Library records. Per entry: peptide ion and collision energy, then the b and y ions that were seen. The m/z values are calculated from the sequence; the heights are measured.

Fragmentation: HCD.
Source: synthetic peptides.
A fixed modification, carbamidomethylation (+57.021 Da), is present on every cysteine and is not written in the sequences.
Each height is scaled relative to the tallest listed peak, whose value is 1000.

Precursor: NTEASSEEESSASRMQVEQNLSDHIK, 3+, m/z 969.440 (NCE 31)
    216.098 -> 406 b2
    345.140 -> 97 b3
    397.256 -> 78 y3
    842.925 -> 86 y14 2+
    921.960 -> 82 y16 2+
    965.476 -> 290 y17 2+
    1029.997 -> 91 y18 2+
    1094.519 -> 329 y19 2+
    1159.040 -> 234 y20 2+
    1202.556 -> 513 y21 2+
    1246.072 -> 1000 y22 2+
    1281.590 -> 723 y23 2+
    1346.112 -> 391 y24 2+

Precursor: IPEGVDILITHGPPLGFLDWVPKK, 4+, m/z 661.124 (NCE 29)
    147.113 -> 130 y1
    211.144 -> 185 b2
    275.208 -> 50 y2
    329.208 -> 156 y5 2+
    340.187 -> 88 b3
    372.261 -> 1000 y3
    386.721 -> 169 y6 2+
    397.208 -> 29 b4
    443.263 -> 332 y7 2+
    471.329 -> 269 y4
    496.277 -> 68 b5
    516.797 -> 118 y8 2+
    530.965 -> 61 y14 3+
    545.308 -> 120 y9 2+
    564.647 -> 59 y15 3+
    594.835 -> 36 b11 2+
    602.342 -> 53 y16 3+
    611.304 -> 125 b6
    623.346 -> 319 b12 2+
    640.036 -> 49 y17 3+
    650.377 -> 59 y11 2+
    657.408 -> 425 y5
    671.872 -> 193 b13 2+
    677.731 -> 82 y18 3+
    698.903 -> 134 y12 2+
    716.073 -> 50 y19 3+
    720.398 -> 116 b14 2+
    724.388 -> 195 b7
    727.414 -> 166 y13 2+
    768.103 -> 66 y21 3+
    772.435 -> 930 y6
    776.940 -> 188 b15 2+
    795.943 -> 148 y14 2+
    805.451 -> 850 b16 2+
    811.118 -> 120 y22 3+
    837.472 -> 157 b8
    843.469 -> 253 y23 3+
    846.467 -> 157 y15 2+
    878.985 -> 599 b17 2+
    885.519 -> 323 y7
    903.009 -> 94 y16 2+
    935.527 -> 112 b18 2+
    959.551 -> 90 y17 2+
    993.041 -> 237 b19 2+
    1032.588 -> 45 y8
    1073.607 -> 45 y19 2+
    1089.609 -> 125 y9

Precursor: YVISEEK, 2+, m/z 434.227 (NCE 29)
    147.113 -> 50 y1
    263.139 -> 220 b2
    276.155 -> 176 y2
    303.161 -> 8 y5 2+
    376.223 -> 6 b3
    405.198 -> 59 y3
    463.255 -> 2 b4
    492.230 -> 336 y4
    605.314 -> 1000 y5
    704.383 -> 202 y6

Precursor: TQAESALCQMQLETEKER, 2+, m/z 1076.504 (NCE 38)
    175.119 -> 285 y1
    230.114 -> 1000 b2
    301.151 -> 466 b3
    304.162 -> 138 y2
    430.193 -> 83 b4
    432.257 -> 250 y3
    517.225 -> 48 b5
    561.299 -> 77 y4
    588.262 -> 66 b6
    662.347 -> 400 y5
    791.389 -> 290 y6
    904.473 -> 402 y7
    1032.532 -> 299 y8
    1163.573 -> 348 y9
    1291.631 -> 228 y10
    1451.662 -> 449 y11
    1564.746 -> 199 y12
    1635.783 -> 53 y13

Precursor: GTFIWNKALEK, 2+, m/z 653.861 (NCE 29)
    147.113 -> 266 y1
    159.076 -> 77 b2
    276.155 -> 194 y2
    306.145 -> 363 b3
    389.239 -> 116 y3
    419.229 -> 181 b4
    424.227 -> 3 b7 2+
    444.751 -> 148 y7 2+
    459.745 -> 8 b8 2+
    460.277 -> 169 y4
    501.293 -> 323 y8 2+
    574.827 -> 520 y9 2+
    580.809 -> 5 b10 2+
    588.372 -> 132 y5
    605.308 -> 68 b5
    625.351 -> 110 y10 2+
    702.414 -> 371 y6
    719.351 -> 20 b6
    847.446 -> 16 b7
    888.494 -> 1000 y7
    918.483 -> 90 b8
    1001.578 -> 262 y8
    1031.567 -> 91 b9
    1148.646 -> 93 y9
    1160.610 -> 77 b10

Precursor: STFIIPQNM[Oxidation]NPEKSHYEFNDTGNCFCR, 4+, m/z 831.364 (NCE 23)
    175.119 -> 24 y1
    189.087 -> 85 b2
    335.150 -> 12 y2
    336.155 -> 139 b3
    449.239 -> 267 b4
    482.218 -> 28 y3
    562.324 -> 81 b5
    642.249 -> 31 y4
    765.356 -> 13 b19 3+
    802.393 -> 12 b14 2+
    813.313 -> 33 y6
    914.361 -> 32 y7
    921.044 -> 1000 y22 3+
    958.739 -> 316 y23 3+
    996.434 -> 78 y24 3+
    996.769 -> 148 b25 3+
    1045.457 -> 97 y25 3+
    1080.947 -> 20 y17 2+
    1381.063 -> 40 y22 2+

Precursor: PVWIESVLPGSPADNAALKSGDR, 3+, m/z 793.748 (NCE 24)
    175.119 -> 32 y1
    197.128 -> 120 b2
    347.167 -> 12 y3
    383.208 -> 198 b3
    434.199 -> 25 y4
    466.251 -> 23 y9 2+
    496.292 -> 79 b4
    562.294 -> 29 y5
    607.810 -> 93 y12 2+
    625.334 -> 123 b5
    651.326 -> 43 y13 2+
    675.378 -> 17 y6
    679.837 -> 34 y14 2+
    712.366 -> 56 b6
    728.363 -> 1000 y15 2+
    746.416 -> 26 y7
    784.905 -> 496 y16 2+
    811.435 -> 63 b7
    817.453 -> 18 y8
    834.439 -> 82 y17 2+
    877.955 -> 165 y18 2+
    924.519 -> 103 b8
    931.496 -> 45 y9
    942.477 -> 231 y19 2+
    999.019 -> 109 y20 2+
    1092.058 -> 119 y21 2+
    1141.592 -> 33 y22 2+
    1214.612 -> 44 y12
    1455.719 -> 67 y15

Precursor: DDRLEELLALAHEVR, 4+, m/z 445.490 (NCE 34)
    175.119 -> 350 y1
    194.085 -> 26 b3 2+
    231.061 -> 33 b2
    270.648 -> 568 y4 2+
    274.187 -> 309 y2
    303.515 -> 47 y8 3+
    306.167 -> 427 y5 2+
    315.148 -> 36 b5 2+
    362.709 -> 602 y6 2+
    379.669 -> 31 b6 2+
    387.162 -> 409 b3
    398.227 -> 1000 y7 2+
    403.230 -> 316 y3
    454.769 -> 522 y8 2+
    500.246 -> 270 b4
    511.311 -> 92 y9 2+
    528.272 -> 59 b9 2+
    540.289 -> 642 y4
    575.833 -> 35 y10 2+
    611.326 -> 958 y5
    629.289 -> 494 b5
    724.410 -> 433 y6
    758.332 -> 894 b6
    795.447 -> 409 y7
    871.416 -> 235 b7
    908.531 -> 63 y8